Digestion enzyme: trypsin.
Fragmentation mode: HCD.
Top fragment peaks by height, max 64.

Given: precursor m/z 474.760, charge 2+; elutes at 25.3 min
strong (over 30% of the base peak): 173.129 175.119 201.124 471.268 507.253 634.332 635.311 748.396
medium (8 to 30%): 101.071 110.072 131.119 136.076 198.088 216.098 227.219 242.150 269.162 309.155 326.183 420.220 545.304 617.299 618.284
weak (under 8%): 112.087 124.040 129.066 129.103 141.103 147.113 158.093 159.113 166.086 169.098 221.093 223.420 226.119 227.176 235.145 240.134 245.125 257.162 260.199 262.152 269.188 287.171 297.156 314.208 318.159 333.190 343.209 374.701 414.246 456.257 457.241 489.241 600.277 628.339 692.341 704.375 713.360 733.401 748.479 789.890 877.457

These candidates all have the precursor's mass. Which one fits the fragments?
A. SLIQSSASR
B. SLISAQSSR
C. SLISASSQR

Answer A: SLIQSSASR. Count the b and y ions that match: 11 for A, 8 for B and 7 for C.

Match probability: 99%
Marked peaks:
* 175.12 = y1
* 262.15 = y2
* 333.19 = y3
* 420.22 = y4
* 507.25 = y5
* 635.31 = y6
* 318.16 = y6²⁺
* 748.40 = y7
* 374.70 = y7²⁺
* 201.12 = b2
* 314.21 = b3
* 158.09 = y1-NH3
* 245.13 = y2-NH3
* 489.24 = y5-H2O
* 617.30 = y6-H2O
* 618.28 = y6-NH3
* 309.16 = y6-H2O²⁺
* 173.13 = a2
* 227.18 = int. LI
* 242.15 = int. IQ
* 101.07 = imm Q
* 112.09 = imm R-NH3
Likely interfering peptide: AGSVYGAPAR (2+), giving b2 129.07, b3 216.10, y3 343.21, y4 414.25, y5 471.27, y6 634.33, y7 733.40, y9 877.46